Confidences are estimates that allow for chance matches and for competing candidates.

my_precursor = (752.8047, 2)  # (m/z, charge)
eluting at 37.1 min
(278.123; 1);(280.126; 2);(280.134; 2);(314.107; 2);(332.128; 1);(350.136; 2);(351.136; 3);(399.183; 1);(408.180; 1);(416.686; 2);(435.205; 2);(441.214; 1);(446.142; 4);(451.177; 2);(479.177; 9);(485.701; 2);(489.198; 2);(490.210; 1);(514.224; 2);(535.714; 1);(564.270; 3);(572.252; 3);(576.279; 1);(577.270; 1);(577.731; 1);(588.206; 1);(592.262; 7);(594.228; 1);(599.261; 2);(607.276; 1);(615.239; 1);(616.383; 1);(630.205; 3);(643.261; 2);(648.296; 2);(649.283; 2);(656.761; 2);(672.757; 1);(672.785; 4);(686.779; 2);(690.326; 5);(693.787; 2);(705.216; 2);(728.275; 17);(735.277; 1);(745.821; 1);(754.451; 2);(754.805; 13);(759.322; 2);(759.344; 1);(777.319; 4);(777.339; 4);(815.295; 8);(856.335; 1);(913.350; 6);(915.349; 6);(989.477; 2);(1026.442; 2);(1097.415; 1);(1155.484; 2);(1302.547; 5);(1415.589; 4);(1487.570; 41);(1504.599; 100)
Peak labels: none made
Putative peptide: none found
Neutral mass: 1503.595 Da

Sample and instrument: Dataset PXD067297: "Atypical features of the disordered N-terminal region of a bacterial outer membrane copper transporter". The material is from Caulobacter vibrioides NA1000. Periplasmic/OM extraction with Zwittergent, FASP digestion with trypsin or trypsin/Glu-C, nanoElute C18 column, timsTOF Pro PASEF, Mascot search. Experimental condition: strain: NA1000; medium: PYE. Protein cleavage by trypsin. Acquired on timsTOF Pro.